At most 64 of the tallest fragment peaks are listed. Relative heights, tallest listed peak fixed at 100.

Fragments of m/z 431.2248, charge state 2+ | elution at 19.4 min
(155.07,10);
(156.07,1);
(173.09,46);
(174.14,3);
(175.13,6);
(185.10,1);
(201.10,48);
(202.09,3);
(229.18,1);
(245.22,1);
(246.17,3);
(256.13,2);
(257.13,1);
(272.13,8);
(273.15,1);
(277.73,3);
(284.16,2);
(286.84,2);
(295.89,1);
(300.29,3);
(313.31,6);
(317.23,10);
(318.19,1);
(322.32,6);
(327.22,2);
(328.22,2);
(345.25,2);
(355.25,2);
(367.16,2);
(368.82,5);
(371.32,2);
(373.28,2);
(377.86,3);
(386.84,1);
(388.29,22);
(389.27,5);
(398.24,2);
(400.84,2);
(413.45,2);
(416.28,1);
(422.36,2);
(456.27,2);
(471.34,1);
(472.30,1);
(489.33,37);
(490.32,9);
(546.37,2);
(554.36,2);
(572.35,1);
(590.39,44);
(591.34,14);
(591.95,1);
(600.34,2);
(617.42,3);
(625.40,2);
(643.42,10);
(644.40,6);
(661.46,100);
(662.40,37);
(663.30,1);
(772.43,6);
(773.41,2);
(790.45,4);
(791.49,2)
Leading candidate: AEATTAAAR
ID confidence: near certain
Modified residues: none
Molecular formula: C34H60N12O14
Error: -0.2 ppm
Explained intensity: 80%
Bond coverage: 8 of 8
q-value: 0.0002
Observed mass: 860.435 Da
Stretches of unproven order: none
Annotation:
(155.07,10) <unassigned>;
(156.07,1) <unassigned>;
(173.09,46) <a2>;
(174.14,3) <unassigned>;
(175.13,6) <y1>;
(185.10,1) <unassigned>;
(201.10,48) <b2>;
(202.09,3) <unassigned>;
(229.18,1) <unassigned>;
(245.22,1) <unassigned>;
(246.17,3) <y2>;
(256.13,2) <unassigned>;
(257.13,1) <unassigned>;
(272.13,8) <b3>;
(273.15,1) <unassigned>;
(277.73,3) <unassigned>;
(284.16,2) <unassigned>;
(286.84,2) <unassigned>;
(295.89,1) <unassigned>;
(300.29,3) <y3-NH3>;
(313.31,6) <unassigned>;
(317.23,10) <y3>;
(318.19,1) <unassigned>;
(322.32,6) <unassigned>;
(327.22,2) <unassigned>;
(328.22,2) <unassigned>;
(345.25,2) <unassigned>;
(355.25,2) <unassigned>;
(367.16,2) <unassigned>;
(368.82,5) <unassigned>;
(371.32,2) <unassigned>;
(373.28,2) <b4>;
(377.86,3) <unassigned>;
(386.84,1) <unassigned>;
(388.29,22) <y4>;
(389.27,5) <y4 M+1>;
(398.24,2) <unassigned>;
(400.84,2) <unassigned>;
(413.45,2) <unassigned>;
(416.28,1) <unassigned>;
(422.36,2) <parent-H2O++>;
(456.27,2) <unassigned>;
(471.34,1) <unassigned>;
(472.30,1) <unassigned>;
(489.33,37) <y5>;
(490.32,9) <y5 M+1>;
(546.37,2) <unassigned>;
(554.36,2) <unassigned>;
(572.35,1) <unassigned>;
(590.39,44) <y6>;
(591.34,14) <y6 M+1>;
(591.95,1) <unassigned>;
(600.34,2) <unassigned>;
(617.42,3) <unassigned>;
(625.40,2) <unassigned>;
(643.42,10) <y7-H2O>;
(644.40,6) <unassigned>;
(661.46,100) <y7>;
(662.40,37) <y7 M+1>;
(663.30,1) <unassigned>;
(772.43,6) <y8-H2O>;
(773.41,2) <unassigned>;
(790.45,4) <y8>;
(791.49,2) <y8 M+1>

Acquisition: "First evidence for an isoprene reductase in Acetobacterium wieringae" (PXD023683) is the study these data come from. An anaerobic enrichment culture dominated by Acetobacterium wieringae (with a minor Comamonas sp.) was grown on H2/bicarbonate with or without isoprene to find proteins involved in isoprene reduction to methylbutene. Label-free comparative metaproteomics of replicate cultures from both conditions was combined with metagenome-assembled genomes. Sample conditions: organism: enrichment culture (Acetobacterium wieringae and Comamonas sp.); material: cells; medium: H2/bicarbonate minimal medium; treatment: no isoprene; time: 10 days. Digestion of the proteins employed trypsin. Spectra were acquired by HCD fragmentation; the instrument was Orbitrap Fusion Lumos. Fragment m/z values are accurate only to about 0.5.